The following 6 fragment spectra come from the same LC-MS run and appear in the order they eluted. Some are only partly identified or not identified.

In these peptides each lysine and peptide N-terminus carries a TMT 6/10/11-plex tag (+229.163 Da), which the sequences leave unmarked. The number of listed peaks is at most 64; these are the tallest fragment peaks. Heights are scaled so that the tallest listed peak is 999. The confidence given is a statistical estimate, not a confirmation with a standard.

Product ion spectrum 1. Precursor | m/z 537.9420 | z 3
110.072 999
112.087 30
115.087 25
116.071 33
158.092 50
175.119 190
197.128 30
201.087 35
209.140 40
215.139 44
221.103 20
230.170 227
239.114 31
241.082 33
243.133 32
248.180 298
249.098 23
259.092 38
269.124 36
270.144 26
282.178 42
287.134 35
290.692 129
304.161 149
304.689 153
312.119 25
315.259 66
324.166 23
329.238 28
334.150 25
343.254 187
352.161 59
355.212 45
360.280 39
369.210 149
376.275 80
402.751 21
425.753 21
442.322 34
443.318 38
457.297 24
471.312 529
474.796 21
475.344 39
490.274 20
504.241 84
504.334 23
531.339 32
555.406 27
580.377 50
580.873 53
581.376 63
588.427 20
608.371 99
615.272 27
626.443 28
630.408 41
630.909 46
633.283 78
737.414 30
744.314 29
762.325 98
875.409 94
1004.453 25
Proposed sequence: LQHELEEAEER
Estimated probability: 0.50
Competing matches: IQHELEEAEER [0.50]
Leucine and isoleucine cannot be told apart here.
Fragment assignments for the leading candidate: y1 (175.119), y2 (304.161), y4 (504.241), y5 (633.283), y6 (762.325), y7 (875.409), y8 (1004.453), b1 (343.254), b2 (471.312), b3 (608.371), b3 2+ (304.689), b4 (737.414), b4 2+ (369.210), b5 2+ (425.753), b6 2+ (490.274), y1-NH3 (158.092), y2-NH3 (287.134), y5-H2O (615.272), y6-H2O (744.314), a1 (315.259), a2 (443.318), a3 (580.377), internal EA (201.087), internal EL-CO (215.139), internal EE-H2O (241.082), internal EL (243.133), internal EE (259.092), imm(H) (110.072), imm(R-NH3) (112.087), whole tag (230.170)

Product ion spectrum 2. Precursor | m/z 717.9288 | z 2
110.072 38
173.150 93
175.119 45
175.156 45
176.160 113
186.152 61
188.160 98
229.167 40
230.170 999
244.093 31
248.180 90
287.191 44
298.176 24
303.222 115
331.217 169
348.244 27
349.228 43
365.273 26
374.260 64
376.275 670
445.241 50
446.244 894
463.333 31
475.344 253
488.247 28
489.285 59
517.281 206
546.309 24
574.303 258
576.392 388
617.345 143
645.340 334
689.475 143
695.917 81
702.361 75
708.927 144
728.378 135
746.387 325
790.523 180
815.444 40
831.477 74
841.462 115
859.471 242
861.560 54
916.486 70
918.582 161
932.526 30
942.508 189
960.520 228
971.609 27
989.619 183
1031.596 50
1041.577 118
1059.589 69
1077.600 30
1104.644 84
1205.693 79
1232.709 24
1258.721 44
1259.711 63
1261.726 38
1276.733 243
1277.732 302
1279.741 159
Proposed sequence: TDAGATLTVK
Estimated probability: 0.99
Mods: only the fixed ones
Chemical formula: C57[13C]8H113N13[15N]2O20
Monoisotopic mass: 1433.8495 Da
Backbone bonds with an ion: 9 of 9
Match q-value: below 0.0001
Fragment assignments: y1 (376.275), y2 (475.344), y3 (576.392), y4 (689.475), y5 (790.523), y6 (861.560), y7 (918.582), y8 (989.619), y9 (1104.644), b1 (331.217), b2 (446.244), b3 (517.281), b4 (574.303), b5 (645.340), b6 (746.387), b7 (859.471), b8 (960.520), b9 (1059.589), y8-H2O (971.609), b6-H2O (728.378), b7-H2O (841.462), b8-H2O (942.508), b9-H2O (1041.577), a1 (303.222), a3 (489.285), a4 (546.309), a5 (617.345), a7 (831.477), a8 (932.526), a9 (1031.596), p-H2O 2+ (708.927), internal DAG (244.093), whole tag (230.170)

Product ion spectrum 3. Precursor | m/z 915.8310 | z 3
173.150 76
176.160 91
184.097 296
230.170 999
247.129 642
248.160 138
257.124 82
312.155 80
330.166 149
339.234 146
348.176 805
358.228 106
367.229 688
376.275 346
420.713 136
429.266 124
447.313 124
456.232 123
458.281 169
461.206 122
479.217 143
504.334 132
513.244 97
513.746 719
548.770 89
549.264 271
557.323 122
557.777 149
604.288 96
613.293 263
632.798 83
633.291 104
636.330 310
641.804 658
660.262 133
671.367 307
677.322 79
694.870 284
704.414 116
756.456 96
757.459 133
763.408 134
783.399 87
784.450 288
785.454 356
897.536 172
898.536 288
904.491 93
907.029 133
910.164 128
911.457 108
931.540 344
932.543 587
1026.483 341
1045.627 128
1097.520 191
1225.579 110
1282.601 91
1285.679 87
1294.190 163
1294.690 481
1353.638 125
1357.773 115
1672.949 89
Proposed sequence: LDKENALDRAEQAEAEQK
Estimated probability: 0.90
Mods: only the fixed ones
Chemical formula: C108[13C]12H200N29[15N]3O40
Monoisotopic mass: 2744.4913 Da
Backbone bonds with an ion: 6 of 17
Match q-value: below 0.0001
From protein: Nucleoporin 210 like (TPM3, A0A5F5PGV6)
Taxon: Equus caballus
Fragment assignments: y1 (376.275), y2 (504.334), y4 (704.414), y6 (904.491), y10 2+ (694.870), y16 3+ (763.408), b2 (458.281), b8 (1357.773), b10-NH3 2+ (784.450), p-NH3 3+ (910.164), whole tag (230.170)
Probably co-isolated: GAAQNIIPASTGAAK [z=2] - b2 (358.228), b3 (429.266), y2 (447.313), b4 (557.323), b5 (671.367), b7 (897.536), y8 (931.540)

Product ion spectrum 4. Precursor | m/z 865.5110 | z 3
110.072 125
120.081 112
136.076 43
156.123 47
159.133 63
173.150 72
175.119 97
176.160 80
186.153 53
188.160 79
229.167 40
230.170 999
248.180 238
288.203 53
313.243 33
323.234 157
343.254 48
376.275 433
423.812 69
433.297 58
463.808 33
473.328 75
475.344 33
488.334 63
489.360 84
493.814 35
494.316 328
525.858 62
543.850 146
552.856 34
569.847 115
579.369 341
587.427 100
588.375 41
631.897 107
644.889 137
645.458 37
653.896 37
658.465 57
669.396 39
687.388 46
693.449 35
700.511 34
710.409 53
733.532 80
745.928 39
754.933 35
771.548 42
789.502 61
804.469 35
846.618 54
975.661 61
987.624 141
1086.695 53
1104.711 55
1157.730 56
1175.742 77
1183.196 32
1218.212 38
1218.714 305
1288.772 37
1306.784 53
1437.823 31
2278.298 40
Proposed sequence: SLESDVKGDTSGNLKK
Estimated probability: 0.90
Mods: only the fixed ones
Chemical formula: C101[13C]16H200N24[15N]4O36
Monoisotopic mass: 2593.5098 Da
Backbone bonds with an ion: 4 of 15
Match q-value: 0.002
From protein: Annexin (ANXA13, F6PT14)
Taxon: Equus caballus
Fragment assignments: y1 (376.275), y2 (733.532), y3 (846.618), y3 2+ (423.812), y6 (1104.711), y6 2+ (552.856), y6-H2O (1086.695), y6-H2O 2+ (543.850), whole tag (230.170)

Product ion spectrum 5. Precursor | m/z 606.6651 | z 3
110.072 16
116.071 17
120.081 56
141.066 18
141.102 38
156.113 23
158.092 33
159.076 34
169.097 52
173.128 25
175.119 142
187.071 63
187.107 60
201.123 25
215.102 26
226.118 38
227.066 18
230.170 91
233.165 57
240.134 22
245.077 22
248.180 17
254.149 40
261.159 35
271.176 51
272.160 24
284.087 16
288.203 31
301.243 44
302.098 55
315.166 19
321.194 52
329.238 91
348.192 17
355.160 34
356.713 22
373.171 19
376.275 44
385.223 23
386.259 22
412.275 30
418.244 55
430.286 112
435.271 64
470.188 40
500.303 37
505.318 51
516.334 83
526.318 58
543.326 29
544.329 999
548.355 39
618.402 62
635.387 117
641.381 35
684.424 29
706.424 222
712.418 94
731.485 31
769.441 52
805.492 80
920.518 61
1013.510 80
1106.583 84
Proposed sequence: VTNPAGEDVASIFLR
Estimated probability: 0.99
Mods: only the fixed ones
Chemical formula: C78[13C]4H133N20[15N]O25
Monoisotopic mass: 1816.9886 Da
Backbone bonds with an ion: 14 of 14
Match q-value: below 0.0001
From protein: Myosin-binding protein C, fast-type (MYBPC2, A0A3Q2KR66)
Taxon: Equus caballus
Fragment assignments: y1 (175.119), y2 (288.203), y3 (435.271), y4 (548.355), y5 (635.387), y6 (706.424), y7 (805.492), y8 (920.518), y10 (1106.583), b1 (329.238), b2 (430.286), b3 (544.329), b4 (641.381), b5 (712.418), b6 (769.441), b8 (1013.510), y1-NH3 (158.092), y2-NH3 (271.176), y3-NH3 (418.244), b2-H2O (412.275), b3-H2O (526.318), a1 (301.243), a3 (516.334), a5 (684.424), internal AS-H2O (141.066), internal PA-CO (141.102), internal AS (159.076), internal PA (169.097), internal SI-CO (173.128), internal GE (187.071), internal DV-CO (187.107), internal SI (201.123), internal DV (215.102), internal PAG (226.118), internal ED-H2O (227.066), internal IF-CO (233.165), internal ED (245.077), internal ASI-H2O (254.149), internal IF (261.159), internal ASI (272.160), internal GED-H2O (284.087), internal GED (302.098), internal SIF (348.192), internal PAGE (355.160), internal DVAS (373.171), internal PAGED (470.188), imm(F) (120.081), whole tag (230.170)

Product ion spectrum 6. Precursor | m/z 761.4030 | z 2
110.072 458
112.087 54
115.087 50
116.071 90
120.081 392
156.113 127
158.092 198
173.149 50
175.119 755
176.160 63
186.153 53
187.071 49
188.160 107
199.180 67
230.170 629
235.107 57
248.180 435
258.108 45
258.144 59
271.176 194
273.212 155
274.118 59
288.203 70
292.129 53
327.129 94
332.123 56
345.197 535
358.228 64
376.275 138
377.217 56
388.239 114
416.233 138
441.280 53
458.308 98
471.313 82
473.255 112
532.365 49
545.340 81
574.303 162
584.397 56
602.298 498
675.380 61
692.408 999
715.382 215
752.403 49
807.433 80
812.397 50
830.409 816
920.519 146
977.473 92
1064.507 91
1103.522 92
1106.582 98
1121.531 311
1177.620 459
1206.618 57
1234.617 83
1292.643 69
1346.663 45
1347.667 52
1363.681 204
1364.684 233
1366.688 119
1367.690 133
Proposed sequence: DAGELDFSGLLR
Estimated probability: 0.99
Mods: only the fixed ones
Chemical formula: C64[13C]4H109N16[15N]O22
Monoisotopic mass: 1520.8038 Da
Backbone bonds with an ion: 11 of 11
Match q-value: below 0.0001
From protein: Myosin-binding protein C, fast-type (MYBPC2, A0A3Q2KR66)
Taxon: Equus caballus
Fragment assignments: y1 (175.119), y2 (288.203), y4 (458.308), y5 (545.340), y6 (692.408), y7 (807.433), y8 (920.519), y10 (1106.582), y11 (1177.620), b1 (345.197), b2 (416.233), b3 (473.255), b4 (602.298), b5 (715.382), b6 (830.409), b7 (977.473), b8 (1064.507), b9 (1121.531), b10 (1234.617), y1-NH3 (158.092), y2-NH3 (271.176), y4-NH3 (441.280), y6-NH3 (675.380), b6-H2O (812.397), b9-H2O (1103.522), a2 (388.239), a4 (574.303), a10 (1206.618), p-H2O 2+ (752.403), internal GE (187.071), internal FS (235.107), internal AGE (258.108), internal SGL (258.144), internal FSG-H2O (274.118), internal FSG (292.129), imm(R-NH3) (112.087), imm(F) (120.081), whole tag (230.170)

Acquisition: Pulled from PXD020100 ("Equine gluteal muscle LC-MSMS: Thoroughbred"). Biological source: Equus caballus. The study asks which muscle proteins and pathways underlie susceptibility to recurrent exertional rhabdomyolysis in Thoroughbred racehorses. Gluteus medius biopsies from race-trained mares taken after exercise were compared between healthy controls and RER-susceptible horses (between episodes) by TMT-labelled quantitative proteomics; dantrolene-treated susceptible horses were studied by RNA-seq. The single deposited run is a merged TMT11 multiplex containing all samples. Sample details: strain: Thoroughbred; material: gluteus medius muscle; mixed groups: 5 RER-susceptible and 5 control horses in one TMT11 multiplex. The sample was digested using trypsin. Spectra from Q Exactive HF.